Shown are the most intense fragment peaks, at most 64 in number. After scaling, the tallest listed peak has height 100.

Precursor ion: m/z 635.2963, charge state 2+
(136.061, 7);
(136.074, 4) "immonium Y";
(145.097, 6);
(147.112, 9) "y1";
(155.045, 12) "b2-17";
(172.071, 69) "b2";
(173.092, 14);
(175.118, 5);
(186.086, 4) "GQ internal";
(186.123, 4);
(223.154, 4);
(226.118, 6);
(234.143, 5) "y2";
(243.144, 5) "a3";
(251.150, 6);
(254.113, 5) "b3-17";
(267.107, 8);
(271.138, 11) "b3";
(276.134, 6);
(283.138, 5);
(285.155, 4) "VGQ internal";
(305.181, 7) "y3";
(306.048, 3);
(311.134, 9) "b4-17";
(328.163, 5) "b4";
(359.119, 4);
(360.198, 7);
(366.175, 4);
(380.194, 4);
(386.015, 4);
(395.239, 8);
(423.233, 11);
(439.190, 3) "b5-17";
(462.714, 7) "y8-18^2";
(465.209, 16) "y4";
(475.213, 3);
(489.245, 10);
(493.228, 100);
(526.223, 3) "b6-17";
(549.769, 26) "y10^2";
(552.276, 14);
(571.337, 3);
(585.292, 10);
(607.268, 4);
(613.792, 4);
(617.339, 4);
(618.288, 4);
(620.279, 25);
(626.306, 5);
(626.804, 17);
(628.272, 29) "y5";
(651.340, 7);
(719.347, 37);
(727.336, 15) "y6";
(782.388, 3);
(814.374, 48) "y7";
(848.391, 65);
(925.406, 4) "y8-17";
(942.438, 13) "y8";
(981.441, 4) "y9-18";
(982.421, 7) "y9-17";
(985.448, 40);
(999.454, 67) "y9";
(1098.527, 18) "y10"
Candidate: GNVGQSVYC(cam)ASK - 0.99
Formula: C52H84N16O19S; Calculated mass: 1268.5819 Da; Error: -3.1 ppm; Bonds covered: 10 of 11; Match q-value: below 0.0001; From protein: 3-oxoacyl-[acyl-carrier-protein] reductase (Cbr4, G3H3B9); Protein positions: 140-151; Residues whose order the peaks leave open: G1-N2
Probable co-eluting peptide: TAIHEVMEQGR, 2+, precursor 635.81. Ions: 173.09 = b2, 175.12 = y1, 360.20 = y3, 423.23 = b4, 552.28 = b5, 620.28 = y5, 651.34 = b6, 719.35 = y6, 782.39 = b7, 848.39 = y7, 985.45 = y8

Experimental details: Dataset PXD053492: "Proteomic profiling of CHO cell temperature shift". The sample was taken from Cricetulus griseus. Experimental condition: strain: CHO-K1 (monoclonal antibody producing); material: cells; medium: SFM-II; treatment: temperature shift to 31 °C. The protease used was trypsin. The fragmentation method was HCD, and the measurements were made on Orbitrap Eclipse.